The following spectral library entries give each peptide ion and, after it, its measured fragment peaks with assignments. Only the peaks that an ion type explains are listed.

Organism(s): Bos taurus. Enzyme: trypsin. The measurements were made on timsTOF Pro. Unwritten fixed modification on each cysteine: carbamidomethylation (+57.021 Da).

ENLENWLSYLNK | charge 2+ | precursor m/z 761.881
[226.0802, 86] = b2-H2O
[261.1563, 184] = y2
[357.1729, 196] = b3
[374.2316, 100] = y3
[468.2028, 205] = b4-H2O
[486.2109, 174] = b4
[537.2994, 769] = y4
[583.2260, 96] = b5-NH3
[624.3303, 857] = y5
[688.3497, 124] = y11-H2O++
[737.4081, 753] = y6
[768.3157, 629] = b6-H2O
[899.4142, 164] = b7
[906.4614, 126] = y7-NH3
[923.4914, 494] = y7
[1019.5139, 153] = y8-H2O
[1037.5310, 999] = y8
[1166.5677, 163] = y9
[1279.6580, 145] = y10
Assignment confidence: secure, 99%

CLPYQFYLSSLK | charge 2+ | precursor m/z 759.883
[233.1286, 43] = int PY-CO
[246.1272, 175] = a2
[261.1219, 11] = int PY
[274.1206, 51] = b2
[347.2268, 18] = y3
[371.1712, 30] = b3
[389.1754, 49] = int PYQ
[429.2348, 27] = y7++
[434.2566, 24] = y4
[547.3443, 34] = y5
[614.3201, 11] = y10-H2O++
[614.8067, 14] = y10-NH3++
[615.3073, 19] = y10-NH3++ isotope
[699.3121, 28] = int PYQFY
[710.3999, 106] = y6
[857.4697, 192] = y7
[967.5253, 13] = y8-H2O
[968.4954, 12] = y8-NH3
[985.5265, 167] = y8
[1148.5903, 110] = y9
[1227.6240, 24] = y10-H2O
[1245.6415, 999] = y10
Assignment confidence: secure, 99%